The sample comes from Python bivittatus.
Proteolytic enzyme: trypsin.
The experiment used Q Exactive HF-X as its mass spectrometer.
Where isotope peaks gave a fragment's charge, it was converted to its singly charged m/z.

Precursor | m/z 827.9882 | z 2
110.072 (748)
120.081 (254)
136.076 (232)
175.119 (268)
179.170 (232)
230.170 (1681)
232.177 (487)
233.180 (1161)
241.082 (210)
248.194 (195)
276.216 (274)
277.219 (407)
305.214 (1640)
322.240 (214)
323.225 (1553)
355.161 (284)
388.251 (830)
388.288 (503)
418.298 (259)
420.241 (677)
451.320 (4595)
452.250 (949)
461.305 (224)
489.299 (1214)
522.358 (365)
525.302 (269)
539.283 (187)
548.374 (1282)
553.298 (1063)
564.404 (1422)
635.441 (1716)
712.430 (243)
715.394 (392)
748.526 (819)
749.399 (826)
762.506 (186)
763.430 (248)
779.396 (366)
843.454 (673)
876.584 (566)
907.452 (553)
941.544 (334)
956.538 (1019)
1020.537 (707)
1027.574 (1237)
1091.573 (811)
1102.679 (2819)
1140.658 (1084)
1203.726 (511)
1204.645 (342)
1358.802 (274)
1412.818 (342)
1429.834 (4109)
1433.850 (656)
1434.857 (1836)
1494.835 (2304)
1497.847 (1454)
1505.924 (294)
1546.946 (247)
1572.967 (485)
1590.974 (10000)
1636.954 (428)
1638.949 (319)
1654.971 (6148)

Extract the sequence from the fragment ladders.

The precursor sits at m/z 827.9882 with charge 2+, so the neutral mass is 1653.962 Da.

Here is the y series, read from the C-terminus and starting from water plus a proton (19.018):
y1 451.320: +432.302 = K(+304.21)
y2 564.404: +113.084 = L/I
y3 635.441: +71.037 = A
y4 748.526: +113.085 = L/I
y5 876.584: +128.058 = Q
y7 1102.679: +226.095 = a gap (could be E + P, in either order)
y8 1203.726: +101.047 = T
Taking the last y ion from MH+ leaves 451.24 = M(+15.99) with the terminal +304.21

Starting from a proton (1.007), the b series reads from the N-terminus:
b1 452.250: +451.243 = M(+15.99) with the terminal +304.21
b2 553.298: +101.048 = T
b4 779.396: +226.098 = a gap (could be E + P, in either order)
b5 907.452: +128.056 = Q
b6 1020.537: +113.085 = L/I
b7 1091.573: +71.036 = A
The gap from the last b ion to the whole peptide (MH+, less water) is 545.39, which corresponds to a gap (could be K(+304.21) + L/I, in either order)

Reading, N- to C-terminus: [+304.2071]-M[+15.9949]T{226.098}QLALK[+304.2071] (unresolved stretches are given as masses). Mass does not tell L from I, so L stands for either.

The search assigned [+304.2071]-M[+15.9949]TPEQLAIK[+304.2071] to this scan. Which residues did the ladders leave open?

Gap 226.098 -> PE (226.095)
The whole peptide comes to 1653.962 Da, against 1653.962 measured.

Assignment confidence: 99%
Fragment annotation: 305.214 intact tag; 355.161 int(PEQ); 451.320 y1; 452.250 b1; 489.299 b2-CH4SO; 525.302 a2; 539.283 int(PEQLA); 553.298 b2; 564.404 y2; 635.441 y3; 715.394 b4-CH4SO; 748.526 y4; 779.396 b4; 843.454 b5-CH4SO; 876.584 y5; 907.452 b5; 956.538 b6-CH4SO; 1020.537 b6; 1027.574 b7-CH4SO; 1091.573 b7; 1102.679 y7; 1140.658 b8-CH4SO; 1203.726 y8; 1654.971 p